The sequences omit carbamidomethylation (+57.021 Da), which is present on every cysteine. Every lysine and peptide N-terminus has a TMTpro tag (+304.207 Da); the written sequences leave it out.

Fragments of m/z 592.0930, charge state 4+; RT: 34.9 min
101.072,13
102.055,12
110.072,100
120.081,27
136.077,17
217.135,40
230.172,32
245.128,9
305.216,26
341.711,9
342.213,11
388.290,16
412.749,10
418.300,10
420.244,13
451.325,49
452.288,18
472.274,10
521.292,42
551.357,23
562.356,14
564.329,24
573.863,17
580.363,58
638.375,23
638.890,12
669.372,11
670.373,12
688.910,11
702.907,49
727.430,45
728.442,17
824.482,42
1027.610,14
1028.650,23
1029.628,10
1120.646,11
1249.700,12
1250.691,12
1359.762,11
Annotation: 451.325 [y1], 580.363 [y2], 727.430 [y3], 824.482 [y4], 412.749 [y4++], 452.288 [b1], 551.357 [b2], 573.863 [b4++], 638.375 [b5++], 702.907 [b6++], 562.356 [y2-H2O], 472.274 [y5-H2O++], 217.135 [internal PF-CO], 245.128 [internal PF], 102.055 [imm(E)], 110.072 [imm(H)], 120.081 [imm(F)], 136.077 [imm(Y)], 305.216 [cleaved tag]
Sequences that fit:
1) FVYKEEHPFEK	99%
Mods: only the fixed ones; Error: +5.5 ppm; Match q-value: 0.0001; Protein: Gamma-aminobutyric acid receptor-associated protein (Gabarap, Q9DCD6); Residues: 3-13; Observed mass: 2364.343 Da; Residues the ladder does not order: Y3-K4

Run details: In terms of species, the sample is from Mus musculus. Sample conditions: material: medial prefrontal cortex. The digestion used trypsin. Acquired on Orbitrap Fusion Lumos.